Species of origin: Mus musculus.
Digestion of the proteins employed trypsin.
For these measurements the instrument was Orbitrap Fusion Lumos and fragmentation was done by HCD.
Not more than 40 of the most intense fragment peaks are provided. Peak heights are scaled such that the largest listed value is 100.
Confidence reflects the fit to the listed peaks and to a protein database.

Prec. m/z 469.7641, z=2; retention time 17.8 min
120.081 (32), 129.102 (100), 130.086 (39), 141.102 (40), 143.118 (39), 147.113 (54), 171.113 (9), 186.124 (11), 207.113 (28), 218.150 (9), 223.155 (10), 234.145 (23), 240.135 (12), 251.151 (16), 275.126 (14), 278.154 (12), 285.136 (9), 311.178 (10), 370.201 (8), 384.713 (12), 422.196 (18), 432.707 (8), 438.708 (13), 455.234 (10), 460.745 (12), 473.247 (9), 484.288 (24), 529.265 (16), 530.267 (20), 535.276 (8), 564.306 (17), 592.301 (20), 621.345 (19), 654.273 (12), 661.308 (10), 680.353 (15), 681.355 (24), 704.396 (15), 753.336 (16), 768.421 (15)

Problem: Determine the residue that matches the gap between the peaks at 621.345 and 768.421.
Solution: The spacing of 147.076 matches phenylalanine (F), whose residue mass is 147.068.

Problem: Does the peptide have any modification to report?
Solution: No modifications to list.

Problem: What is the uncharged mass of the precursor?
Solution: Computed: 937.514 Da. Method: (m/z − 1.00728) × 2.

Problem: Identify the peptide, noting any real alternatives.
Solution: GLFHHISK
Conf.: 0.99
Alternative assignments: nothing close

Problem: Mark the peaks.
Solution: imm. F at 120.081, y1-H2O at 129.102, y1-NH3 at 130.086, a2 at 143.118, y1 at 147.113, b2 at 171.113, y2 at 234.145, y5(2+) at 311.178, y6(2+) at 384.713, int. FHH at 422.196, b4 at 455.234, y4 at 484.288, int. LFHH at 535.276, a5 at 564.306, b5 at 592.301, y5 at 621.345, y6 at 768.421

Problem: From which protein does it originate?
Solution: Malonyl-CoA decarboxylase, mitochondrial (Mlycd, Q99J39), residues 138 to 145.

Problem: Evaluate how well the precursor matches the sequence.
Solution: The expected m/z is 469.7640, making the error +0.3 ppm.

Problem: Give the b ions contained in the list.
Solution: b2, b4 and b5.

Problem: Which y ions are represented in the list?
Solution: y1, y2, y4, y5 and y6.